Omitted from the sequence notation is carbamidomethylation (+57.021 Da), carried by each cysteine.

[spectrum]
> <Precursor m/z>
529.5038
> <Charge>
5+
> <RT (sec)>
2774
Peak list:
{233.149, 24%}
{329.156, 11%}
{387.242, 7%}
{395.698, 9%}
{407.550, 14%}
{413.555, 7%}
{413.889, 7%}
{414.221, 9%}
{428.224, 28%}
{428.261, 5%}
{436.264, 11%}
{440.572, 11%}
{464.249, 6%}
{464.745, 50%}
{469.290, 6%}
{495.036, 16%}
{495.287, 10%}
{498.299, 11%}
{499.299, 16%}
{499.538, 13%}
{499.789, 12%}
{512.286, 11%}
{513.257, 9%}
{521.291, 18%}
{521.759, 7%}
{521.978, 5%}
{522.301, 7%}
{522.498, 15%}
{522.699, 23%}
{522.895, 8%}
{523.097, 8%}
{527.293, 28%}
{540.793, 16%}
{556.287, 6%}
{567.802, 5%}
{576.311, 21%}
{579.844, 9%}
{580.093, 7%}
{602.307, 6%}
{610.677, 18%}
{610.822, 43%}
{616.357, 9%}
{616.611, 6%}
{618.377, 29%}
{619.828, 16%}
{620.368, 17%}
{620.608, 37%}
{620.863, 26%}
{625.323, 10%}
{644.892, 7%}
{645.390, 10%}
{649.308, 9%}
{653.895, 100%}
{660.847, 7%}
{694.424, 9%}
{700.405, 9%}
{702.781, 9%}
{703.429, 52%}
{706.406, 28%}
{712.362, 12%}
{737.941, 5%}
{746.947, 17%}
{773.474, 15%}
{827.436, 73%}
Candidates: {"RGDVVPKDVNASVATIKTKRTIQF": "probable"}
Formula: C116H199N35O35; Theoretical neutral mass: 2642.4868 Da; Mass error: -1.6 ppm; Bonds covered: 8 of 23; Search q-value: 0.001; Measured neutral mass: 2642.483 Da; Order taken from the database: R1-D3, P6-N10, T15-F24
Peak assignments:
  329.156 b3
  413.555 b12(3+)
  413.889 b12(3+) 13C
  414.221 b12(3+) 13C2
  428.224 b4
  436.264 y11(3+)
  469.290 y12(3+)
  498.299 y13(3+)
  499.299 a5
  521.978 y14(3+)
  527.293 b5
  540.793 b10(2+)
  567.802 b11-NH3(2+)
  576.311 b11(2+)
  610.822 b12-H2O(2+)
  618.377 y10(2+)
  619.828 b12(2+)
  644.892 y11-H2O(2+)
  645.390 y11-H2O(2+) 13C
  653.895 y11(2+)
  660.847 b13-NH3(2+)
  694.424 y12-H2O(2+)
  703.429 y12(2+)
  706.406 y19(3+)
  737.941 y13-H2O(2+)
  746.947 y13(2+)

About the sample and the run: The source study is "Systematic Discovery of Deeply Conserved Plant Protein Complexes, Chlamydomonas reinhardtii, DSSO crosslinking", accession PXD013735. The sample analysed here came from Chlamydomonas reinhardtii. The sample: run type: fraction series; strain: UTEX 90; material: whole-cell native extract; treatment: DSSO crosslinking (0.5 mM, 1 hour); extract: size exclusion chromatography fraction of native extract; fraction: SEC fraction 19. Enzymatic digestion was performed using chymotrypsin. MS2 spectra: CID, acquired on Orbitrap Fusion Lumos.